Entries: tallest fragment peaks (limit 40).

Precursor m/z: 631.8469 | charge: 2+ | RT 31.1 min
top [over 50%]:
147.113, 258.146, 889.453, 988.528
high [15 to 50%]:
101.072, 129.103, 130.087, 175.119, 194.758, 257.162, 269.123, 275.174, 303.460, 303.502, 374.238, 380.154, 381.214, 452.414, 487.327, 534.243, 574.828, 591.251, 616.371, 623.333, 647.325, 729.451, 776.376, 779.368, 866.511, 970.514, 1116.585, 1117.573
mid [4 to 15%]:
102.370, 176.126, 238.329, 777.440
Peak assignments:
147.113: y1
275.174: y2
374.238: y3
487.327: y4
616.371: y5
729.451: y6
866.511: y7
574.828: y10++
269.123: b4
534.243: b6
647.325: b7
776.376: b8
889.453: b9
988.528: b10
1116.585: b11
129.103: y1-H2O
130.087: y1-NH3
257.162: y2-H2O
258.146: y2-NH3
380.154: b5-NH3
970.514: b10-H2O
623.333: p-NH3++
101.072: immonium Q
Likeliest peptide: GGPGQHLELVQK - 99%
Mods: none
Elemental formula: C55H91N17O17
Precursor error: +1.1 ppm
Backbone bonds with an ion: 9 of 11
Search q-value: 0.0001
Protein match: LD13611p (anon-EST:Posey113, Q9W4R9)
Residues: 270-281
Taxon: Drosophila melanogaster

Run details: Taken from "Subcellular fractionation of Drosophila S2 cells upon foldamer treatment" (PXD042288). Origin (species): Drosophila melanogaster. Sample details: material: cultured cells; medium: Schneider's Drosophila medium; time: 48 h. The digest was prepared with trypsin. For these measurements the instrument was Q Exactive HF and fragmentation was done by HCD.